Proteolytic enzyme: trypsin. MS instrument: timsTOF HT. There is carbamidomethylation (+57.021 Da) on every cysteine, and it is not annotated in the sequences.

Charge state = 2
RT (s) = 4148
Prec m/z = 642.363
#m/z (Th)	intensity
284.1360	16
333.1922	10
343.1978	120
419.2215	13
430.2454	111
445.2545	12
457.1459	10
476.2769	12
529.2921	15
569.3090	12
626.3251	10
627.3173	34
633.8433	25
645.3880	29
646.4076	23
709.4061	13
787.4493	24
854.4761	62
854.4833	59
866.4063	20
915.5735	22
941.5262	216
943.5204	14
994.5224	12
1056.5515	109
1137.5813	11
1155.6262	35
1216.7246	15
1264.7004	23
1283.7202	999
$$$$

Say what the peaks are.
333.19	y2 +WK
430.25	y3 +P
787.45	y6 +PLF
941.53	y8 +PG
1056.55	y9 +D
1155.63	y10 +V
343.20	b3 +KVD
854.48	b8
569.31	b10++ +PW
633.84	p-NH3++
1283.72	p

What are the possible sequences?
KVDPGPLFPWK
Probability correct: 99%

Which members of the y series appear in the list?
y2, y3, y6, y8, y9 and y10.

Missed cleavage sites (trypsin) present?
1 in total, after K1.